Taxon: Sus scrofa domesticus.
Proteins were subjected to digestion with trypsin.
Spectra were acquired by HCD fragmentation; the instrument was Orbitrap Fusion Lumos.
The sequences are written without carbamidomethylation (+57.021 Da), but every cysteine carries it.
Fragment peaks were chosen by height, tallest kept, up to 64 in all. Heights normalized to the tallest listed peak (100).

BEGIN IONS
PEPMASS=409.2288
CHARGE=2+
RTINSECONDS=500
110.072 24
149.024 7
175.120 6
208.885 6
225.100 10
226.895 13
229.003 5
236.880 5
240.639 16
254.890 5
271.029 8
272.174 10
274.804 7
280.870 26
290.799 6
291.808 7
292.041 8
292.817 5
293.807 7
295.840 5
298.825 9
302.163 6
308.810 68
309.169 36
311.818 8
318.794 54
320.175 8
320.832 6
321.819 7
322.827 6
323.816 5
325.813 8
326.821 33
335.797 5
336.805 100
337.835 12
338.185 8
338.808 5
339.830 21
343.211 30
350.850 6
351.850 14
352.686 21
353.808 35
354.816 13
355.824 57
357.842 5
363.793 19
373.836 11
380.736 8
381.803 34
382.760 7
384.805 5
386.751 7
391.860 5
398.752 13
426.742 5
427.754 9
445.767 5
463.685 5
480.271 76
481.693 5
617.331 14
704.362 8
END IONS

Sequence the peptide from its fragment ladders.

The precursor is at m/z 409.2288, its charge is 2+, and its neutral mass is 816.443 Da.

Reading the y ions from the C-terminus, with water plus a proton (19.018) as the start:
y1 175.120: +156.102 = R
y2 272.174: +97.054 = P
y3 343.211: +71.037 = A
y4 480.271: +137.060 = H
y5 617.331: +137.060 = H
y6 704.362: +87.031 = S
From the last y ion to the whole peptide (MH+): 113.09 = L/I

The matched peptide is LSHHAPR, calculated mass 816.435 Da. The steps do not tell L from I, so the letters chosen there are not shown by the ladders.

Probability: 99%
Annotation:
480.271	y4
309.169	y5^2
343.211	y3
110.072	immonium H
352.686	y6^2
240.639	y4^2
617.331	y5
272.174	y2
320.175	b3-18
704.362	y6
338.185	b3
175.120	y1